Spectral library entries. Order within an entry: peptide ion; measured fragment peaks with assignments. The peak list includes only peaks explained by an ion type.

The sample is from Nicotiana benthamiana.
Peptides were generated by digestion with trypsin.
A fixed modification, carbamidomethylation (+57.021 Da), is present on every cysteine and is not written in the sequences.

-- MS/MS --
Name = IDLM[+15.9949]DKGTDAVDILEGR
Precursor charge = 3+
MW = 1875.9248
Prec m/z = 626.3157
"mass/charge","Rel. Int. (%)","assignment"
"361.176","11","y3"
"474.260","21","y4"
"489.232","2","b4"
"503.231","4","b9++"
"538.749","6","b10++"
"539.250","7","b10++ isotope"
"573.287","4","y11++"
"587.349","5","y5"
"588.283","6","b11++"
"620.309","5","p-H2O+++"
"645.796","13","b12++"
"693.830","3","b13-NH3++"
"702.377","43","y6"
"768.372","3","y14++"
"801.441","6","y7"
"890.430","3","b8"
"969.514","2","y9-H2O"
"987.498","2","y9"
"1076.501","4","b10"
"1648.818","13","y15"
"1876.922","100","p"
Assignment confidence: 99%

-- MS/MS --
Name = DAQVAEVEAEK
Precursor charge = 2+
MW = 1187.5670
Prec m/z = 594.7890
"mass/charge","Rel. Int. (%)","assignment"
"315.128","20","b3"
"414.200","9","b4"
"429.197","4","internal-AEVE"
"492.756","6","y9-H2O++"
"575.299","16","y5"
"586.278","5","p-NH3++"
"614.275","4","b6"
"686.331","4","y6-H2O"
"704.338","21","y6"
"713.347","6","b7"
"775.378","100","y7"
"874.452","34","y8"
"875.461","36","y8 isotope"
"985.469","4","y9-NH3"
"1002.501","4","y9"
Assignment confidence: 99%

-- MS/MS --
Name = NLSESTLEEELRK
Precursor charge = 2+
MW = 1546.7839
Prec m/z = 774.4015
"mass/charge","Rel. Int. (%)","assignment"
"405.160","10","internal-SEST"
"426.201","16","b4-H2O"
"444.207","25","b4"
"545.338","11","y4"
"608.310","11","y10-H2O++"
"615.270","15","b6-NH3"
"632.298","9","b6"
"651.843","16","y11-H2O++"
"674.377","19","y5"
"717.386","16","y12++"
"765.880","27","p-NH3++"
"785.424","9","y6-H2O"
"803.425","24","y6"
"916.512","24","y7"
"1017.543","13","y8"
"1104.593","49","y9"
"1233.621","24","y10"
"1320.671","100","y11"
Assignment confidence: 99%